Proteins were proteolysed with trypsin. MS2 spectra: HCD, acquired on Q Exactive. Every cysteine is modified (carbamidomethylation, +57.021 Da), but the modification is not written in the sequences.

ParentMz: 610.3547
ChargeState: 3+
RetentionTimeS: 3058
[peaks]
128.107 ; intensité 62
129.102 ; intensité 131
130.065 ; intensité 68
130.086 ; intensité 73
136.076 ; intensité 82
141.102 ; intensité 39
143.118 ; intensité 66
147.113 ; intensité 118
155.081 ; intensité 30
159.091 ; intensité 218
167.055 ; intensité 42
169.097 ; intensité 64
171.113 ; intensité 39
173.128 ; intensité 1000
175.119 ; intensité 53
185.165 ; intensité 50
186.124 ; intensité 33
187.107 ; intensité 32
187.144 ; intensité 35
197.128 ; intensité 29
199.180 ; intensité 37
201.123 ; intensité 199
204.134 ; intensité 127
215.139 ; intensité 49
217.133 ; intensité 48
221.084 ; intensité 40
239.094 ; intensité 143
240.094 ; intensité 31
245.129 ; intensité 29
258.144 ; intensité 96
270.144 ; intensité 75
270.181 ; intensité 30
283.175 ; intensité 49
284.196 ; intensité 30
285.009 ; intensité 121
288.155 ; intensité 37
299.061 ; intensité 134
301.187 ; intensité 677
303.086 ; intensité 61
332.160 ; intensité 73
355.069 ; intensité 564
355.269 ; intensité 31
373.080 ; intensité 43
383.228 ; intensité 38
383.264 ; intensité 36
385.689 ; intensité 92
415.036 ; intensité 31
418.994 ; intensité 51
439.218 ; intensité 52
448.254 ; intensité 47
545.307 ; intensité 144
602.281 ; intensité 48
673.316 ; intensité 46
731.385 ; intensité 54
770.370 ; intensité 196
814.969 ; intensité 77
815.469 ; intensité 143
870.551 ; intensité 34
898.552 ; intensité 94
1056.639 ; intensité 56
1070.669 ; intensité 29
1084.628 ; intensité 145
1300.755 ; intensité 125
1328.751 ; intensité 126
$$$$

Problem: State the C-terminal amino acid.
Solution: K (lysine).

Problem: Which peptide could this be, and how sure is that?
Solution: SIGLFRPITIWPFPGK 99%

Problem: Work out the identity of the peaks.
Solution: 129.102 y1-18, 130.086 y1-17, 143.118 internal IG-28, 147.113 y1, 155.081 internal PG, 159.091 Imm-W, 171.113 internal IG, 173.128 a2, 186.124 y2-18, 187.107 y2-17, 187.144 internal IT-28, 197.128 internal IT-18, 201.123 b2, 204.134 y2, 215.139 internal IT, 217.133 internal PF-28, 245.129 internal PF, 258.144 b3, 283.175 y3-18, 284.196 internal IGL, 301.187 y3, 448.254 y4, 545.307 y5, 731.385 y6, 814.969 y14(2+), 815.469 y14(2+) M+1
Likely interfering peptide: SLSIITEFGLPAYYEK, charge 3, m/z 610.99; its peaks: 288.155 b3, 439.218 y3, 602.281 y4, 673.316 y5, 770.370 y6